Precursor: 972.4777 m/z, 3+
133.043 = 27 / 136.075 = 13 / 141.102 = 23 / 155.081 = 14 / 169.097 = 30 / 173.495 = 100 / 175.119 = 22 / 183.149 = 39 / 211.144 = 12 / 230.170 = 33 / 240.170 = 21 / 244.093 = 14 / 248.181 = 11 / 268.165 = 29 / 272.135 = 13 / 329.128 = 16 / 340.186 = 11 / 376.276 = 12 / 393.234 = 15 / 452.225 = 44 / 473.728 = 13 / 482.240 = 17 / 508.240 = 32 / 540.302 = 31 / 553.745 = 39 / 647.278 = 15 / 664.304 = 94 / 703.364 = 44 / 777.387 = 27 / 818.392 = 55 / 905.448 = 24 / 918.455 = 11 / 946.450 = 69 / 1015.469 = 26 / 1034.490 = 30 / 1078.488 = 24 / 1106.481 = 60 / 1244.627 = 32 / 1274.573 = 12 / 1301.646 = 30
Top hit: [+229.1629]-YFYDQC[+57.0215]PAVAGLGPIEQLPDYNR
Estimated confidence: confident
Alternatives: nothing close
Modifications: a TMT 6/10/11-plex tag on the N-terminus and carbamidomethylation on C6; Molecular formula: C130[13C]4H196N31[15N]O39S; Calculated monoisotopic mass: 2914.4163 Da; Precursor error: -1.7 ppm; Bond coverage: 15 of 22; Protein: Cytochrome b-c1 complex subunit 1, mitochondrial (UQCRC1, A0A4X1T0P2); Taxon: Sus scrofa; Neutral mass: 2914.411 Da; Stretches of unproven order: P7-A8, V9-L12, P14-I15, P19-D20, Y21-N22
Identified fragments:
133.043 = 27 [C(cam) immonium] / 136.075 = 13 [Y immonium] / 141.102 = 23 [int PA-CO] / 155.081 = 14 [int GP] / 169.097 = 30 [int PA] / 173.495 = 100 [n/a] / 175.119 = 22 [y1] / 183.149 = 39 [int PI-CO] / 211.144 = 12 [int PI] / 230.170 = 33 [cleaved tag] / 240.170 = 21 [n/a] / 244.093 = 14 [int DQ] / 248.181 = 11 [n/a] / 268.165 = 29 [int PAV] / 272.135 = 13 [y2-NH3] / 329.128 = 16 [int C[+57.0215]PA] / 340.186 = 11 [int PIE] / 376.276 = 12 [n/a] / 393.234 = 15 [b1] / 452.225 = 44 [y3] / 473.728 = 13 [n/a] / 482.240 = 17 [n/a] / 508.240 = 32 [n/a] / 540.302 = 31 [b2] / 553.745 = 39 [n/a] / 647.278 = 15 [y5-NH3] / 664.304 = 94 [y5] / 703.364 = 44 [b3] / 777.387 = 27 [y6] / 818.392 = 55 [b4] / 905.448 = 24 [y7] / 918.455 = 11 [a5] / 946.450 = 69 [b5] / 1015.469 = 26 [n/a] / 1034.490 = 30 [y8] / 1078.488 = 24 [a6] / 1106.481 = 60 [b6] / 1244.627 = 32 [y10] / 1274.573 = 12 [b8] / 1301.646 = 30 [y11]

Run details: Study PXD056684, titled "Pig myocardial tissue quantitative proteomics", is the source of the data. This sample is of Sus scrofa domesticus origin. Sample details: strain: Large White; material: myocardial tissue. Digestion was done with trypsin. Measured on Orbitrap Fusion (HCD).